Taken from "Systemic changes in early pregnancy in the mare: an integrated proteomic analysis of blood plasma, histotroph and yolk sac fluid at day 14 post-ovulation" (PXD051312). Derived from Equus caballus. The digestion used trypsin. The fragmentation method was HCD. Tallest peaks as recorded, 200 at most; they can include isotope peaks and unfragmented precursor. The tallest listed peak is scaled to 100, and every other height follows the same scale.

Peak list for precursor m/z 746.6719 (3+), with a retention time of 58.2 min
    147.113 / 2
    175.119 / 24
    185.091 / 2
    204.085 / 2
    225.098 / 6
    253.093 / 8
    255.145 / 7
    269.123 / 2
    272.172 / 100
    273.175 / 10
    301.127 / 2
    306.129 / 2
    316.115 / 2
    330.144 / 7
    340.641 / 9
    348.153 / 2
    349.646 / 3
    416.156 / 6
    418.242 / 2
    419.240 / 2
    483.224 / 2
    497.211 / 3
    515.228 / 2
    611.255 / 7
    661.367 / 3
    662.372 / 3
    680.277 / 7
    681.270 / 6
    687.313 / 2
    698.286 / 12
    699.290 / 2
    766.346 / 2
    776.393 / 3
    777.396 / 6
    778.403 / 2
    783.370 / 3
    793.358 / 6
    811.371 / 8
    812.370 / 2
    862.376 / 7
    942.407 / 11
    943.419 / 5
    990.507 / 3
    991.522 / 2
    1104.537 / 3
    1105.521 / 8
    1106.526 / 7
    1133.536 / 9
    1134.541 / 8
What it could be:
  HSGSQNSIMYPSYVYHDPR (0.99)
PTMs: none
Monoisotopic mass: 2236.9960 Da
Mass error: -1.0 ppm
Share of listed intensity explained: 78%
Bond coverage: 9 of 18
From protein: Matrix metallopeptidase 26 (MMP26, A0A3Q2I1S9)
Location: 218-236
Observed mass: 2236.994 Da
Stretches of unproven order: H1-S2, G3-Q5, P11-D17
Peak assignments: y1 175.119, y2 272.172, y9 1133.536, b2 225.098, b5 497.211, b6 611.255, b6²⁺ 306.129, b7 698.286, b7²⁺ 349.646, b8 811.371, b9 942.407, y2-NH3 255.145, b7-H2O 680.277, b7-H2O²⁺ 340.641, b8-H2O 793.358, a8 783.370, int PS 185.091, int HD 253.093, int YPS-H2O 330.144, int YPS 348.153, int YHD 416.156, int VYHD 515.228, y2 isotope 273.175, b7 isotope 699.290, b8 isotope 812.370, y9 isotope 1134.541